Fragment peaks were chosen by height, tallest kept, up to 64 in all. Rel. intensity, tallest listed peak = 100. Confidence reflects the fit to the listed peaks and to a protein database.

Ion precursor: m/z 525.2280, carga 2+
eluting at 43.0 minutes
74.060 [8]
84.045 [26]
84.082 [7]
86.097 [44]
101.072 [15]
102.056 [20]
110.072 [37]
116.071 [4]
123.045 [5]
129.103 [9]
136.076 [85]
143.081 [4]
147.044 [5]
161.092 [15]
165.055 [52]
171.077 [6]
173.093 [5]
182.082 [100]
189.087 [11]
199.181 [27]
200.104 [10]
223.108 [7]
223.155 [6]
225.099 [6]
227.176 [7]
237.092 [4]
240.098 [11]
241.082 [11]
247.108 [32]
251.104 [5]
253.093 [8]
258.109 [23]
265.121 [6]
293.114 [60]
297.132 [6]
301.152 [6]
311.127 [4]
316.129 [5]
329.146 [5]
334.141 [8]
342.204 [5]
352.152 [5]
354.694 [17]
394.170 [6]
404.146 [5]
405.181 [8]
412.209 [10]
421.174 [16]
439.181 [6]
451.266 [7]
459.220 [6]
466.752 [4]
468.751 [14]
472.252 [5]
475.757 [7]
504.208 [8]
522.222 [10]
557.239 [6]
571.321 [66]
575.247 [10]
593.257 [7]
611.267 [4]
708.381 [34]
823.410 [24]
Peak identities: [(74.06, "a(1)"), (84.05, "imm(E-H2O)"), (101.07, "imm(Q)"), (102.06, "imm(E)"), (136.08, "imm(Y)"), (161.09, "a(2)"), (171.08, "b(2)-H2O"), (182.08, "y(1)"), (189.09, "b(2)"), (258.11, "b(3)-H2O"), (293.11, "y(2)-H2O"), (301.15, "internal TAQ"), (311.13, "y(2)"), (329.15, "internal AQE"), (334.14, "internal SYT-H2O"), (352.15, "internal SYT"), (421.17, "b(4)-H2O"), (439.18, "b(4)"), (522.22, "b(5)-H2O"), (593.26, "b(6)-H2O"), (611.27, "b(6)")]
Candidate sequences:
1. TSSYTAQEY (confidence 99%)
Formula: C45H64N10O19
Explained intensity: 44%
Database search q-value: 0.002
Taxon: Homo sapiens
Neutral mass: 1048.441 Da
Order taken from the database: T1-S2, S3-Y4, T5-A6

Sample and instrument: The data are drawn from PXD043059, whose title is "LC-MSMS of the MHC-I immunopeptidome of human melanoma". Sample: Homo sapiens. Experimental condition: extract: MHC class I immunoprecipitated peptides. No protease step here; the peptides were measured undigested. Instrument of acquisition: orbitrap.